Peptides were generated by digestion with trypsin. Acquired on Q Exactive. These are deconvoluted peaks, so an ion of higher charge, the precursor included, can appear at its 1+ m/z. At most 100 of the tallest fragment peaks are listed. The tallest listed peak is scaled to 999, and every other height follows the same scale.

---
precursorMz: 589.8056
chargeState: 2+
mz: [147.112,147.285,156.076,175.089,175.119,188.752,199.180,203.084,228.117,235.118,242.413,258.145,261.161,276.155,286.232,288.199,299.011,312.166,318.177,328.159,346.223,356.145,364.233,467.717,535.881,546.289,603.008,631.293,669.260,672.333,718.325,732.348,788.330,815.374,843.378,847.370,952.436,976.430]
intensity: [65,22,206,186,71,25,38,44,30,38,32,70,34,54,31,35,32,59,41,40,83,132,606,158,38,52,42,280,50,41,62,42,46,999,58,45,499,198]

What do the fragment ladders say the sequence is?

The precursor appears at m/z 589.8056 with charge 2+; its neutral mass is 1177.597 Da.

y-ion ladder, read starting at the C-terminus, from H2O plus a proton (19.018):
y1 147.112: +128.094 = K
y2 276.155: +129.043 = E
y(n) 631.293: +355.138 = an open gap
y(n) 718.325: +87.032 = S
y(n) 815.374: +97.049 = P
y(n) 952.436: +137.062 = H
Beyond the last y ion, up to the whole peptide (MH+): 226.17 = a gap consistent with L/I + L/I

The steps fix [226.17 Da]HPS[355.138 Da]EK, where a mass stands for residues that they leave open.

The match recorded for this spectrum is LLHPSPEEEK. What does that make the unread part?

Gap 226.17 -> LL (226.168)
Gap 355.138 -> PEE (355.138)
Whole peptide: calculated 1177.598 Da, measured 1177.597.

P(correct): 99%
Peak labels: 147.112 y(1), 276.155 y(2), 631.293 y(5), 718.325 y(6), 815.374 y(7), 952.436 y(8), 364.233 b(3), 258.145 y(2)-H2O, 467.717 y(8)-H2O^2, 346.223 b(3)-H2O, 199.180 a(2), 235.118 int. HP, 356.145 int. PEE